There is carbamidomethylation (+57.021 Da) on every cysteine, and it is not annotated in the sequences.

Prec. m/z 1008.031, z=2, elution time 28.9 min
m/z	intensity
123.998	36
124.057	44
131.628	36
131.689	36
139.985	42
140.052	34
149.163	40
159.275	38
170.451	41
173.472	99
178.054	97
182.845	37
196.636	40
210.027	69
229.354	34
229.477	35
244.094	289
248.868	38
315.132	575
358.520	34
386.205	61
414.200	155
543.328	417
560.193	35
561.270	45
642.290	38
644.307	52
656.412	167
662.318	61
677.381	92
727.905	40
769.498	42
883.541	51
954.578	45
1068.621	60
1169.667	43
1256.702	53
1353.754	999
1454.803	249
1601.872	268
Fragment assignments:
y5+: 543.328
y6+ +L: 656.412
y7+ +I: 769.498
y8+ +N: 883.541
y9+ +A: 954.578
y10+ +N: 1068.621
y11+ +T: 1169.667
y12+ +S: 1256.702
y13+ +P: 1353.754
y13++: 677.381
y14+ +T: 1454.803
y14++: 727.905
y15+ +F: 1601.872
b2+ +DQ: 244.094
b3+ +A: 315.132
b4+ +V: 414.200
b5+ +F: 561.270
b6+ +T: 662.318
b6-H2O+: 644.307
a4+: 386.205
Likeliest peptide: DQAVFTPSTNANILPGITR
Probability: 99%
Other possibilities: none
Modifications: none | Calculated monoisotopic mass: 2014.0484 Da | Intensity explained: 81% | Cleavages seen: 13 of 18 | Measured neutral mass: 2014.047 Da

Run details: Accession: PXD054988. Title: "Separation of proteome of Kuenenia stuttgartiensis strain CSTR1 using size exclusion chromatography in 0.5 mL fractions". This one is from Candidatus Kuenenia stuttgartensis. Recorded for this sample: run type: fraction series; strain: CSTR1; material: cell extract; extract: size exclusion fraction F18 (0.5 mL); fraction: F18. Cleavage enzyme: trypsin. Recorded with HCD fragmentation (instrument: Orbitrap Fusion).